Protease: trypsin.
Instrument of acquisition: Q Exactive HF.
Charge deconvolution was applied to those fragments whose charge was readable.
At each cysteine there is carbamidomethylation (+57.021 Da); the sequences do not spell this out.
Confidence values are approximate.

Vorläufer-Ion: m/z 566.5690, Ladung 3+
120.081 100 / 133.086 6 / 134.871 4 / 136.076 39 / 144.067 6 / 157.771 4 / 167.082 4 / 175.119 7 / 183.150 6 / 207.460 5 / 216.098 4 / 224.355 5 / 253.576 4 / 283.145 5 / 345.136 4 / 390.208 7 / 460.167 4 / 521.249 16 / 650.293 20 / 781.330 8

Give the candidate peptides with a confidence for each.
DTNEFYFMEMNTR, confident

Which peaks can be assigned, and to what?
Imm-F (120.081) | Imm-Y (136.076) | y(1) (175.119) | internal TN (216.098) | y(3) (390.208) | b(4) (460.167) | y(4) (521.249) | y(5) (650.293) | y(6) (781.330)

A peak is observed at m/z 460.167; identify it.
m/z: 460.167 | Ion: b(4) | Description: the first 4 residues (DTNE), charge 1+

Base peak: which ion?
The peak at m/z 120.081 is Imm-F: the immonium ion of phenylalanine.

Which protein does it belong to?
Uncharacterized protein (SMACR_01282, A0A8S8ZXI4), residues 331 to 343.